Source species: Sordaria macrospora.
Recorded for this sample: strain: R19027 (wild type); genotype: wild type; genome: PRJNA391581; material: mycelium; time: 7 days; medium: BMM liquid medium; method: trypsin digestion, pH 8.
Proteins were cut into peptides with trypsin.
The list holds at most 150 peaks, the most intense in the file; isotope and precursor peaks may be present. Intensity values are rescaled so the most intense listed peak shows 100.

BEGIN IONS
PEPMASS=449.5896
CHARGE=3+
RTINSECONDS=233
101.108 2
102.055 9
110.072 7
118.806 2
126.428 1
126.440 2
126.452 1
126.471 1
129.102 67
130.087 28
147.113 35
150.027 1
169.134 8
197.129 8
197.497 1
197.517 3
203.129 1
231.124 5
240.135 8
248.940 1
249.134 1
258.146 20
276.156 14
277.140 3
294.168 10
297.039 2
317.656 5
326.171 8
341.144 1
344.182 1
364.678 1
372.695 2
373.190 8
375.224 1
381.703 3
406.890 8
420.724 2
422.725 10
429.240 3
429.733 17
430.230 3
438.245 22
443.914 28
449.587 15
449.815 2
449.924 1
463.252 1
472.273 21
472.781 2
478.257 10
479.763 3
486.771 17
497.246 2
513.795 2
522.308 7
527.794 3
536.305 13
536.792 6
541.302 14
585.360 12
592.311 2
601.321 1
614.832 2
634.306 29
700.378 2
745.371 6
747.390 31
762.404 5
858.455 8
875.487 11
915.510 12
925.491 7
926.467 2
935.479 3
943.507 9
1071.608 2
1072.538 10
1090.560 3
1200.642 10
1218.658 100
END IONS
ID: KHRPQDLPVEK (confident)
Modified residues: none
Matched intensity: 77%
Cleavages seen: 9 of 10
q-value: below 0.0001
Protein's organism: Sordaria macrospora
Neutral mass: 1345.747 Da
Peak identities: 101.108 a1, 102.055 immonium E, 110.072 immonium H, 129.102 y1-18, 130.087 y1-17, 147.113 y1, 169.134 internal PV-28, 197.129 internal PV, 249.134 b2-17, 258.146 y2-18, 276.156 y2, 294.168 internal HR, 326.171 internal DLP, 341.144 internal PQD, 372.695 b6-18^2, 373.190 b6-17^2, 375.224 y3, 381.703 b6^2, 406.890 y10^3, 429.240 b7-18^2, 429.733 b7-17^2, 438.245 b7^2, 443.914 precursor-17^3, 449.587 precursor^3, 449.924 precursor^3+i, 463.252 y8^2, 472.273 y4, 478.257 b8-17^2, 486.771 b8^2, 497.246 internal RPQD, 527.794 b9-17^2, 536.305 b9^2, 541.302 y9^2, 585.360 y5, 592.311 b10-17^2, 601.321 y10-17^2, 700.378 y6, 745.371 b6-17, 762.404 b6, 858.455 b7-17, 875.487 b7, 925.491 y8, 1071.608 b9, 1200.642 b10, 1218.658 y10